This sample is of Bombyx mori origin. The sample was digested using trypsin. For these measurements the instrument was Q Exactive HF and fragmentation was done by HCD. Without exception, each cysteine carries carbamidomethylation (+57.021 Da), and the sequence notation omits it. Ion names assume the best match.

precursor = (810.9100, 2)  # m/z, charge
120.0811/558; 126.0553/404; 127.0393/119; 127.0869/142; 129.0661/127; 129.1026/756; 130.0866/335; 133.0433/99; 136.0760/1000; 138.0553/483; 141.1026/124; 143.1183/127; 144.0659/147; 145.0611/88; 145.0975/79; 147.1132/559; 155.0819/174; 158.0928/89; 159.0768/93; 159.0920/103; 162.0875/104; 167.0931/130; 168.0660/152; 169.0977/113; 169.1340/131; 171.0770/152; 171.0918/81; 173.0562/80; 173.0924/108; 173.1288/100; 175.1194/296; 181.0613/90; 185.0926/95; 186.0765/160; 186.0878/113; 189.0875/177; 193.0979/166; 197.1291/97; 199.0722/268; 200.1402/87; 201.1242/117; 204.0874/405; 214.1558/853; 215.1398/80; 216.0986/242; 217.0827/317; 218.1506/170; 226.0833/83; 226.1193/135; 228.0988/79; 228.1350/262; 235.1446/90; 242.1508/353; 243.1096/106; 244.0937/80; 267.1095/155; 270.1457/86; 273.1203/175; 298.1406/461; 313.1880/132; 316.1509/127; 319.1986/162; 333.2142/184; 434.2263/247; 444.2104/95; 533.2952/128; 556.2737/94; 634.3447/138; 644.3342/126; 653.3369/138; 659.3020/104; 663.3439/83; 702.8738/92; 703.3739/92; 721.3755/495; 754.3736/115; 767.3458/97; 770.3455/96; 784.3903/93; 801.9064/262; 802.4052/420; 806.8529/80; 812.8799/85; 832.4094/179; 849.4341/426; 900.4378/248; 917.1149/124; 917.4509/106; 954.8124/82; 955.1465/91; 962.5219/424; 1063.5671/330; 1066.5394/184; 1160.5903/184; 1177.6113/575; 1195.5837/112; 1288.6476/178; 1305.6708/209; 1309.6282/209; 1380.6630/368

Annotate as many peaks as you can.
129.1026 y(1)-H2O
1177.6113 y(11)
147.1132 y(1)
721.3755 y(7)
298.1406 b(3)-H2O
849.4341 y(8)
962.5219 y(9)
802.4052 precursor-H2O^2 isotope
130.0866 y(1)-NH3
1063.5671 y(10)
217.0827 b(2)
199.0722 b(2)-H2O
801.9064 precursor-H2O^2
900.4378 b(8)
434.2263 y(4)
1305.6708 y(12)
1160.5903 y(11)-NH3
832.4094 y(8)-NH3
1288.6476 y(12)-NH3
189.0875 a(2)
218.1506 y(2)
319.1986 y(3)
634.3447 y(6)
653.3369 y(12)^2
533.2952 y(5)
316.1509 b(3)
644.3342 y(12)-H2O^2
201.1242 y(2)-NH3
754.3736 b(7)-H2O
659.3020 b(6)
444.2104 b(4)
703.3739 y(13)^2 isotope
702.8738 y(13)^2
200.1402 y(2)-H2O

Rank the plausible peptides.
DTVQNTLQSTVDTAK
Assignment confidence: 99%
Other possibilities: nothing close